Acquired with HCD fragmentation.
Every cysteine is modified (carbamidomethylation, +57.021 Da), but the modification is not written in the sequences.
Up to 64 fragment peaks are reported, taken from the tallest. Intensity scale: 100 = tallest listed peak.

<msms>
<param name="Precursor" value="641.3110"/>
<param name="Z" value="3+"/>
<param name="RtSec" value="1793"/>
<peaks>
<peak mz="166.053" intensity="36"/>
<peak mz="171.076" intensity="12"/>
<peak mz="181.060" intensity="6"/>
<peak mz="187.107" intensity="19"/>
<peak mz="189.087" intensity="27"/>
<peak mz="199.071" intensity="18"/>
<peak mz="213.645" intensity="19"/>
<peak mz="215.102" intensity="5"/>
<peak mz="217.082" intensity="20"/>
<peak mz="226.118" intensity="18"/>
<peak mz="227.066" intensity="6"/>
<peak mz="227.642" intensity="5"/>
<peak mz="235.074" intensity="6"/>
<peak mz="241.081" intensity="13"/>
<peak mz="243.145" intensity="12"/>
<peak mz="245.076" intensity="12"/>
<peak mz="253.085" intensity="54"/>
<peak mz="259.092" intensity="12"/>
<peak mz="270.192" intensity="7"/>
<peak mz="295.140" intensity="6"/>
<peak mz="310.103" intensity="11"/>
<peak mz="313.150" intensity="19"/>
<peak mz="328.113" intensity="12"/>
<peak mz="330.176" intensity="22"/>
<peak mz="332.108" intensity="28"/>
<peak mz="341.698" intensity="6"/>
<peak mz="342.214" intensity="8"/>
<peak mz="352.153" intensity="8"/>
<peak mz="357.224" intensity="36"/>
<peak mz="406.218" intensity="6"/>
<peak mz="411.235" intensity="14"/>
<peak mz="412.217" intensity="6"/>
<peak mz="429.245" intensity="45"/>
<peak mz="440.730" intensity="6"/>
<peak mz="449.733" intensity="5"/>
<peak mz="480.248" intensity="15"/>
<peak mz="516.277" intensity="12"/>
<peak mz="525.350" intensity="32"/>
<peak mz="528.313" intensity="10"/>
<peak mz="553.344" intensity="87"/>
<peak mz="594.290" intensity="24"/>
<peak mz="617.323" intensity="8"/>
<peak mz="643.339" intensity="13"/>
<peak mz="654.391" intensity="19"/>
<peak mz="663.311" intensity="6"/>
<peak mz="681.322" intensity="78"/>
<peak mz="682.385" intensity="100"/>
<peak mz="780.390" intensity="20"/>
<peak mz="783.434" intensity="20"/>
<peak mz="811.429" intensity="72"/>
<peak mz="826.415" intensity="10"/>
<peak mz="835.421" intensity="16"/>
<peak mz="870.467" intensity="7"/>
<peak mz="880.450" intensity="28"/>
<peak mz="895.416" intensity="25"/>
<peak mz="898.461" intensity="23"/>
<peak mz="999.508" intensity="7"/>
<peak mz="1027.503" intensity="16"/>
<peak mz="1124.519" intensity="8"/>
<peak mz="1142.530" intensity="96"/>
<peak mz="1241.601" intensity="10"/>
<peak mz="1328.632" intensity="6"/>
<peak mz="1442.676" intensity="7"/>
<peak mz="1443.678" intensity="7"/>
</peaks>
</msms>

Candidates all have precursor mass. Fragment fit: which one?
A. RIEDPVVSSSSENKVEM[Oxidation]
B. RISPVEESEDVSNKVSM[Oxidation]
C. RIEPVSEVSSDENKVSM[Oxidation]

B; RISPVEESEDVSNKVSM[Oxidation]. For the b and y ions, the match counts are 2 for A, 24 for B and 13 for C.

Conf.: 0.99
Matched peaks:
ion	m/z
y1	166.053
internal VS	187.107
y2-64	189.087
internal ES-18	199.071
internal DV	215.102
internal ES	217.082
internal ED-18	227.066
b4^2	227.642
y2-18	235.074
internal EE-18	241.081
internal NK	243.145
internal ED	245.076
y2	253.085
internal EE	259.092
b2	270.192
internal SNK	330.176
internal SED	332.108
b6^2	341.698
internal NKV	342.214
y3	352.153
b3	357.224
b7^2	406.218
internal VSNK	429.245
b8-18^2	440.730
b8^2	449.733
y4	480.248
a5	525.350
b5	553.344
y5	594.290
y6-64	617.323
a6	654.391
y6-18	663.311
y6	681.322
b6	682.385
y7	780.390
a7	783.434
b7	811.429
b15-18^2	826.415
b15^2	835.421
a8	870.467
b8-18	880.450
y8	895.416
b8	898.461
a9	999.508
b9	1027.503
b10-18	1124.519
b10	1142.530
b11	1241.601
b12	1328.632
b13	1442.676
b13 iso1	1443.678